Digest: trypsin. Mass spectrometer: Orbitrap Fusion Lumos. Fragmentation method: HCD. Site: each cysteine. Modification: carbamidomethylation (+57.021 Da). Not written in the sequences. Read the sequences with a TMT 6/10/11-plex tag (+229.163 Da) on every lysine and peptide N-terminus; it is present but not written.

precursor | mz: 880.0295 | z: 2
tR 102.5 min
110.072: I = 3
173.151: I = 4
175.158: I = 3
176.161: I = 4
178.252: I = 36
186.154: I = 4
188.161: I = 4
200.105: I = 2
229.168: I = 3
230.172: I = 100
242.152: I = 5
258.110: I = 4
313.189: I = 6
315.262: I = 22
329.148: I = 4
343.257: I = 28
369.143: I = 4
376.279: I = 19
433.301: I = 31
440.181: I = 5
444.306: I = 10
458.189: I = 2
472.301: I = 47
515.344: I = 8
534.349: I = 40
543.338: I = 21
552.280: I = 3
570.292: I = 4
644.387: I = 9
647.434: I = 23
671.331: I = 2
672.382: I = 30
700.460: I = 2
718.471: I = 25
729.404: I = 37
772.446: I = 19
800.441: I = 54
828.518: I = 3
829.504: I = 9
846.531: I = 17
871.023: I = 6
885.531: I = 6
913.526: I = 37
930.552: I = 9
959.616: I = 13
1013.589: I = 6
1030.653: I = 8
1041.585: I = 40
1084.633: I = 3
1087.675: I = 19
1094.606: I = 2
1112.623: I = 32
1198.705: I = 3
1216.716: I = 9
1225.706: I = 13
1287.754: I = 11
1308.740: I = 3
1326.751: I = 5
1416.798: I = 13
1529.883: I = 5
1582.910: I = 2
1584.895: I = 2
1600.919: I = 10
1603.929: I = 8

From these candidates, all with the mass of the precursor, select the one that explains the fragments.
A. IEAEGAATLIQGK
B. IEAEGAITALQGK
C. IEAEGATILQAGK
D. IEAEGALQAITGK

Option: D; peptide: IEAEGALQAITGK. b and y ions matched in the spectrum: 17 for A, 19 for B, 16 for C and 24 for D.

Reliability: 99%
Labelled peaks: 230.172 [tag ion]; 800.441 [b_6+]; 472.301 [b_2+]; 534.349 [y_3+]; 1041.585 [b_8+]; 913.526 [b_7+]; 729.404 [b_5+]; 1112.623 [b_9+]; 433.301 [y_2+]; 672.382 [b_4+]; 343.257 [b_1+]; 718.471 [y_5+]; 647.434 [y_4+]; 315.262 [a_1+]; 543.338 [b_3+]; 1087.675 [y_9+]; 376.279 [y_1+]; 772.446 [a_6+]; 846.531 [y_6+]; 959.616 [y_7+]; 1225.706 [b_10+]; 1416.798 [y_12+]; 1287.754 [y_11+]; 444.306 [a_2+]; 644.387 [y_11++]; 829.504 [y_6-NH3+]; 1216.716 [y_10+]; 515.344 [a_3+]; 1030.653 [y_8+]; 313.189 [internal-ALQ]; 885.531 [a_7+]; 1013.589 [a_8+]; 871.023 [parent-H2O++]; 242.152 [internal-LQ]; 1326.751 [b_11+]; 329.148 [internal-AEGA]; 258.110 [internal-AEG]; 1308.740 [b_11-H2O+]; 1198.705 [y_10-H2O+]; 828.518 [y_6-H2O+]; 1084.633 [a_9+]; 1094.606 [b_9-H2O+]; 700.460 [y_5-H2O+]; 200.105 [internal-QA]